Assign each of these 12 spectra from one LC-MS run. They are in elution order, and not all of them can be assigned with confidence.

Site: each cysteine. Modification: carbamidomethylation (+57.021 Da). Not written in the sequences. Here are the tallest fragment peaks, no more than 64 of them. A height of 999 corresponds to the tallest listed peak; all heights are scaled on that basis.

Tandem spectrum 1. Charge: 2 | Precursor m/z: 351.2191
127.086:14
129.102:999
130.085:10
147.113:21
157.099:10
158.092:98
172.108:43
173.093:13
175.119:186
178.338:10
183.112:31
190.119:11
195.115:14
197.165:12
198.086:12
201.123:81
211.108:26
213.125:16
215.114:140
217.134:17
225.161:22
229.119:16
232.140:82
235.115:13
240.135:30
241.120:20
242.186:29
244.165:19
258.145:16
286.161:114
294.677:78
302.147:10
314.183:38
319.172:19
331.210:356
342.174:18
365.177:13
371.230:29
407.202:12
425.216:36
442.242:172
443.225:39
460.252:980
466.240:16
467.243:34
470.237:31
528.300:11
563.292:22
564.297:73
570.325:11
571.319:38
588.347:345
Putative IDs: not identified

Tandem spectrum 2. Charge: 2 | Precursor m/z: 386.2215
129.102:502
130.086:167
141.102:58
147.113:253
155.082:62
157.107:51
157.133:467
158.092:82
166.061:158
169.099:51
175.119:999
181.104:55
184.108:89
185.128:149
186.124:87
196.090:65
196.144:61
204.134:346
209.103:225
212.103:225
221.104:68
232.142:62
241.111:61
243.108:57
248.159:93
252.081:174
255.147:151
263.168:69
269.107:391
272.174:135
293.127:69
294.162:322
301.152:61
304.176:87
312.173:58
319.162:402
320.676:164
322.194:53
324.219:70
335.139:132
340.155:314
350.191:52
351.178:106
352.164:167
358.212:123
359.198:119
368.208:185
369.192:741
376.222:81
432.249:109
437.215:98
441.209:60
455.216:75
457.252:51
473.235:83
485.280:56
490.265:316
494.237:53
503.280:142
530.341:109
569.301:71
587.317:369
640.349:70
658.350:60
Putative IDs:
1. LAPNQTK (confidence 0.95)
Chemical formula: C33H58N10O11
Explained intensity: 33%
Protein match: Protein 4.1 (Epb41, P48193)
Peaks accounted for:
147.113  y1 +K
248.159  y2 +T
376.222  y3 +Q
490.265  y4 +N
587.317  y5 +P
294.162  y5(2+)
658.350  y6 +A
185.128  b2 +LA
129.102  y1-18
130.086  y1-17
358.212  y3-18
359.198  y3-17
473.235  y4-17
569.301  y5-18
640.349  y6-18
320.676  y6-18(2+)
157.133  a2
441.209  int. PNQT

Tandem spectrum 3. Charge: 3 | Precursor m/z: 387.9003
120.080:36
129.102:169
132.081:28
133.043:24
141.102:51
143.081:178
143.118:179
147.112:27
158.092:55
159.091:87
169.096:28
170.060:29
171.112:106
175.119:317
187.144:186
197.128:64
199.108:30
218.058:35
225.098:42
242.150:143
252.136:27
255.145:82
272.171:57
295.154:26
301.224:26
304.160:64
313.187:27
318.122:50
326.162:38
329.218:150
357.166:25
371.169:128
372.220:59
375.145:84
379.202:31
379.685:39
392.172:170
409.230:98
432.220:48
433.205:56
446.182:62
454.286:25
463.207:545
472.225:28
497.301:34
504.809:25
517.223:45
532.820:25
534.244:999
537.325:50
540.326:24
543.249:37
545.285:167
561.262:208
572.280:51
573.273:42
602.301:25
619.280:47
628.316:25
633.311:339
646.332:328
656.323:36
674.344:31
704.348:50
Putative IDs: unassigned
A peptide near this m/z would explain some peaks: AAVAAGCR, 2+, precursor 388.20. Ions: b2 143.081, y1 175.119, b3 242.150, b4 313.187, y3 392.172, y4 463.207, y5 534.244, y6 633.311, y7 704.348

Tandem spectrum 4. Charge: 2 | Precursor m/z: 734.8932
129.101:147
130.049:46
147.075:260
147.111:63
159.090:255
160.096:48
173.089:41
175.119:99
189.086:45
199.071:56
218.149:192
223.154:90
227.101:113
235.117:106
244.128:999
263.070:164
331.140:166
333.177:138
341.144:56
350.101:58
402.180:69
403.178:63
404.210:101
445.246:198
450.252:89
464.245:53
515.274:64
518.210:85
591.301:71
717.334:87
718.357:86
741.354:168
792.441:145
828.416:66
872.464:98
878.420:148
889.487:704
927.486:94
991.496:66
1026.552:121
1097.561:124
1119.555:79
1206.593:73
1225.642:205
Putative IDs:
1. KVKDENNVVAQPQ (confidence 0.85)
Chemical formula: C62H105N19O22
Explained intensity: 32%
Protein match: Zinc-alpha-2-glycoprotein (Azgp1, Q64726)
Peaks accounted for:
147.075  y1 +Q
244.128  y2 +P
828.416  b7
927.486  b8 +V
464.245  b8(2+)
1026.552  b9 +V
1225.642  b11 +AQ
130.049  y1-17
227.101  y2-17

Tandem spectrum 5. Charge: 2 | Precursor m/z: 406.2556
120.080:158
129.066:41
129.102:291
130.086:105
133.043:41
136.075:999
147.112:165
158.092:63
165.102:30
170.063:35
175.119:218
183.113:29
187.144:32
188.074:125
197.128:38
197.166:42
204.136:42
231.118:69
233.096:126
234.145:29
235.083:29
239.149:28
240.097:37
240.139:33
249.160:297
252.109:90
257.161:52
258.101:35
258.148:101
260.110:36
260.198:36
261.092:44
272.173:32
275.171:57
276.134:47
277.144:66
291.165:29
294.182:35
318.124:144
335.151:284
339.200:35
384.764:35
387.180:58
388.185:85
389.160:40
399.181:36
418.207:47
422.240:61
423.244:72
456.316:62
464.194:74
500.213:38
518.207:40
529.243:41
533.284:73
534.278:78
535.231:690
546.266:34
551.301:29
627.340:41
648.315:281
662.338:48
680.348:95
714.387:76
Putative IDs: none found

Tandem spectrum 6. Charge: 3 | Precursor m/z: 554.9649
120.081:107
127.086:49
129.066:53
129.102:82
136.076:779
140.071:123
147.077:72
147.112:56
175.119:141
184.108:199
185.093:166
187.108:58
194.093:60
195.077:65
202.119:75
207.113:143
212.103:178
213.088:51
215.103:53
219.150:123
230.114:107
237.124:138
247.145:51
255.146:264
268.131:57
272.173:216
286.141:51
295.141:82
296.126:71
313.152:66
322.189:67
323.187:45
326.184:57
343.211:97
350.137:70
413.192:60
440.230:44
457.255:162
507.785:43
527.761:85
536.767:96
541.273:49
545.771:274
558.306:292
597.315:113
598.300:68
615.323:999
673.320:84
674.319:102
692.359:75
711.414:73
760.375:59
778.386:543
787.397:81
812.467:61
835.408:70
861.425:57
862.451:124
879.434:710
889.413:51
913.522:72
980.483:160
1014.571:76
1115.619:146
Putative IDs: unidentified

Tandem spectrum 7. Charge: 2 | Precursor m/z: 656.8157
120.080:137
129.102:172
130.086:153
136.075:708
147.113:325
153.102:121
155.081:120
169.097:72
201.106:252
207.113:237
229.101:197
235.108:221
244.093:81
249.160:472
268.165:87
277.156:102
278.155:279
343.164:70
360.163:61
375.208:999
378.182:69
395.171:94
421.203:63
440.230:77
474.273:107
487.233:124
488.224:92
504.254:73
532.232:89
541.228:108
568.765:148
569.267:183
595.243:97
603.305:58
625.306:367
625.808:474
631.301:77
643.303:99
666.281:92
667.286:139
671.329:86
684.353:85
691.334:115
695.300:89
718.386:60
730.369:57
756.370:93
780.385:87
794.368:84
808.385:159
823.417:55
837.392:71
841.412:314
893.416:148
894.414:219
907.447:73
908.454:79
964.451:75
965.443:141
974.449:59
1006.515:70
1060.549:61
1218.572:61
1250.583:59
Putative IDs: unidentified
A peptide near this m/z would explain some peaks: LYEQHHVVQDMLVPMK, 3+, precursor 656.33. Ions: y1 147.113, b2 277.156, y2 278.155, y3 375.208, y4 474.273, b7 907.447, b8 1006.515, y9 1060.549

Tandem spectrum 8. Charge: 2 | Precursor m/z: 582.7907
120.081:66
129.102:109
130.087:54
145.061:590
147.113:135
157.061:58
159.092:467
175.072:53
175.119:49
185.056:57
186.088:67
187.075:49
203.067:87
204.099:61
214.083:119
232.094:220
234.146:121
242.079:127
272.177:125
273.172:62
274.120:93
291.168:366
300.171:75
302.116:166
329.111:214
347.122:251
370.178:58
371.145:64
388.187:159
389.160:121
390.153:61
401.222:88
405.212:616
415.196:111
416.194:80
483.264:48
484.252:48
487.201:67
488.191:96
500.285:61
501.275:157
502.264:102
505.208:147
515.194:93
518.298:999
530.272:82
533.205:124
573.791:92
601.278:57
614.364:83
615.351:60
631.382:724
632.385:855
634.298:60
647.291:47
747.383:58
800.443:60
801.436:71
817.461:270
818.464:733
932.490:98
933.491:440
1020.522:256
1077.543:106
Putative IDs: no confident match

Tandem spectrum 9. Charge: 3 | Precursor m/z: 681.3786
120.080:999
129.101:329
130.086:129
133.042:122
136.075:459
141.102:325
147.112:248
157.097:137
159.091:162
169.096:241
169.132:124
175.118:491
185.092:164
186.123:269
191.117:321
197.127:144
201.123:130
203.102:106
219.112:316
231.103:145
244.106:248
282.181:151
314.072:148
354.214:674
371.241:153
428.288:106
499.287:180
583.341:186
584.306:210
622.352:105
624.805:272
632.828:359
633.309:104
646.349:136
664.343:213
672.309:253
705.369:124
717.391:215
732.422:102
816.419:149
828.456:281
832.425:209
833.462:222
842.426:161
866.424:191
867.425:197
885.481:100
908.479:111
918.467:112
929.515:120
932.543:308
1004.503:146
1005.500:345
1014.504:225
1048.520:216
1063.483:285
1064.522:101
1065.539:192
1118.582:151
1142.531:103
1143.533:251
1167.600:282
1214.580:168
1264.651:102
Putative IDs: not identified

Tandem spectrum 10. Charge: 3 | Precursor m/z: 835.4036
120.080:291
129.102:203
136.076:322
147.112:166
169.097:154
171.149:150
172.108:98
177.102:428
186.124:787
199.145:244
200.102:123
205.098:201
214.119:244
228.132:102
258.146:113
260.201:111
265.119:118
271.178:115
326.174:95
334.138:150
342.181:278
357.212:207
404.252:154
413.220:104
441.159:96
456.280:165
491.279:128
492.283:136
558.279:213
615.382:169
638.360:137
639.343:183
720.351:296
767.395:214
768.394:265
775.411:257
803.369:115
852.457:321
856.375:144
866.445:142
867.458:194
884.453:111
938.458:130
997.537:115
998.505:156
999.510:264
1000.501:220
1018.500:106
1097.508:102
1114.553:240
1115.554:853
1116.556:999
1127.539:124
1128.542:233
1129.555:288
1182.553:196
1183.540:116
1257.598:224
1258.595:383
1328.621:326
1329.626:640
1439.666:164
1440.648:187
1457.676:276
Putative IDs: no reliable match

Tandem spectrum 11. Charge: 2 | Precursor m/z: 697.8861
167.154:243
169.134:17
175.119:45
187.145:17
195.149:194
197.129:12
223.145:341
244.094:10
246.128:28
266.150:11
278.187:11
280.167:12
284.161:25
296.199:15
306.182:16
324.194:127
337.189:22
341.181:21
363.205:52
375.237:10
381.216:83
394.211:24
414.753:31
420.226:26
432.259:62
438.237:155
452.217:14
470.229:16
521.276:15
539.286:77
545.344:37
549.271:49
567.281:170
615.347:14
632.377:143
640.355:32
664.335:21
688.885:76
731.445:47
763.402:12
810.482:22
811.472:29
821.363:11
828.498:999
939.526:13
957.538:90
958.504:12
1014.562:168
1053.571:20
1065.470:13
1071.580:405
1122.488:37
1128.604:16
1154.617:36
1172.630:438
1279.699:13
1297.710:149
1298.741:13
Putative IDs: no confident match

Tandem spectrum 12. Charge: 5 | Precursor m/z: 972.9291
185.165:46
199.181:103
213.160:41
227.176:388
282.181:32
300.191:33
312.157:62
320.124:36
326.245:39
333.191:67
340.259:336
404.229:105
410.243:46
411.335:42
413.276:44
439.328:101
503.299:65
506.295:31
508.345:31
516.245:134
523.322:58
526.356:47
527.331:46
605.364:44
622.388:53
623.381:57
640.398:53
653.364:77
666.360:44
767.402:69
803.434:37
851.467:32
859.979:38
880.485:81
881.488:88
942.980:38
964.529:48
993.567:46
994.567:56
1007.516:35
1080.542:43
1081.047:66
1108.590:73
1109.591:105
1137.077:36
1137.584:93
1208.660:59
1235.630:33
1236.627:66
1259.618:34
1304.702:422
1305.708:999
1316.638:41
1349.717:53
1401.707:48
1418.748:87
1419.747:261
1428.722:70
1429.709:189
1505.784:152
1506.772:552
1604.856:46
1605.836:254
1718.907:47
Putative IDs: not identified

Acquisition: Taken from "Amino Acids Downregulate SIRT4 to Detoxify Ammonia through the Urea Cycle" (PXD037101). The analysed material came from Mus musculus. The study asks how amino acids regulate ammonia removal and shows that SIRT4 removes lysine carbamylation from ornithine transcarbamylase (OTC K307) to inactivate it. These two runs are carbamyl-lysine-enriched peptide analyses of mouse liver, used to screen for carbamylated proteins. Experimental condition: material: liver; extract: carbamyl-lysine peptide immunoenrichment. Digest: trypsin. MS/MS on Orbitrap Fusion Lumos, fragmentation by HCD.